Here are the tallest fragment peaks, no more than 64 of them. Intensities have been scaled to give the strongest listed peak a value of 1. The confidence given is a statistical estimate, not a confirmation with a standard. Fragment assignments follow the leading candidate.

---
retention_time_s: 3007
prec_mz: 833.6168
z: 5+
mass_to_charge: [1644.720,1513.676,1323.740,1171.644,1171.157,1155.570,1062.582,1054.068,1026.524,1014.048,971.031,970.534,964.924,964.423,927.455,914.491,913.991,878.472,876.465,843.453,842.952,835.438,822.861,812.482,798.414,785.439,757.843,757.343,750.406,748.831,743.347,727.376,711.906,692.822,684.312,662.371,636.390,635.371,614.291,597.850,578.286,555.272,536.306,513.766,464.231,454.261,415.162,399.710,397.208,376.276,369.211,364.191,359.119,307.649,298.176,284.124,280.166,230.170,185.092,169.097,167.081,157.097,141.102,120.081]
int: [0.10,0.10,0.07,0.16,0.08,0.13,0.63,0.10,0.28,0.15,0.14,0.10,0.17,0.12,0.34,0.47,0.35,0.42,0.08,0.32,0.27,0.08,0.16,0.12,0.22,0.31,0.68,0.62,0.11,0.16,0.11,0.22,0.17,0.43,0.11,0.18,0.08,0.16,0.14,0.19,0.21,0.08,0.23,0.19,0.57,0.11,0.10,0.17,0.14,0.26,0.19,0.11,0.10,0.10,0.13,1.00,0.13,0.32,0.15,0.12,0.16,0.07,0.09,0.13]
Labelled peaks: 376.276 -> y1+, 536.306 -> y2+, 635.371 -> y3+, 750.406 -> y4+, 597.850 -> y6++, 1323.740 -> y7+, 662.371 -> y7++, 711.906 -> y8++, 785.439 -> y9++, 842.952 -> y10++, 878.472 -> y11++, 913.991 -> y12++, 970.534 -> y13++, 1014.048 -> y14++, 1062.582 -> y15++, 454.261 -> b2+, 614.291 -> b3+, 307.649 -> b3++, 727.376 -> b4+, 364.191 -> b4++, 798.414 -> b5+, 399.710 -> b5++, 927.455 -> b6+, 464.231 -> b6++, 1026.524 -> b7+, 513.766 -> b7++, 1155.570 -> b8+, 578.286 -> b8++, 692.822 -> b10++, 1513.676 -> b11+, 757.343 -> b11++, 1644.720 -> b12+, 822.861 -> b12++, 964.423 -> b15++, 1054.068 -> y15-NH3++, 684.312 -> b10-NH3++, 748.831 -> b11-NH3++, 141.102 -> PA-CO internal, 157.097 -> PS-CO internal, 167.081 -> PS-H2O internal, 169.097 -> PA internal, 185.092 -> PS internal, 280.166 -> LPS-H2O internal, 284.124 -> PAD internal, 298.176 -> LPS internal, 359.119 -> END internal, 369.211 -> PSLA internal, 397.208 -> PADL internal, 415.162 -> MPAD internal, 120.081 -> immonium F, 230.170 -> tag ion, 757.843 -> b11++ 13C, 843.453 -> y10++ 13C, 914.491 -> y12++ 13C, 964.924 -> b15++ 13C, 971.031 -> y13++ 13C
First choice: (tmt)-SHC(cam)IAEVENDEMPADLPSLAADFVESK(tmt)DVC(cam)K(tmt), 99%
Modified residues: a TMT 6/10/11-plex tag on the N-terminus, carbamidomethylation on C3, a TMT 6/10/11-plex tag on K27, carbamidomethylation on C30 and a TMT 6/10/11-plex tag on K31
Molecular formula: C170[13C]12H290N41[15N]3O60S3
Theoretical neutral mass: 4163.0470 Da
Precursor error: +0.2 ppm
Bonds covered: 25 of 30
Species: Homo sapiens
Measured neutral mass: 4163.048 Da

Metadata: This one is from Homo sapiens. Experimental condition: material: vitreous humor. Proteins were digested with trypsin. Mass spectrometer: Orbitrap Exploris 480. Fragmentation method: HCD.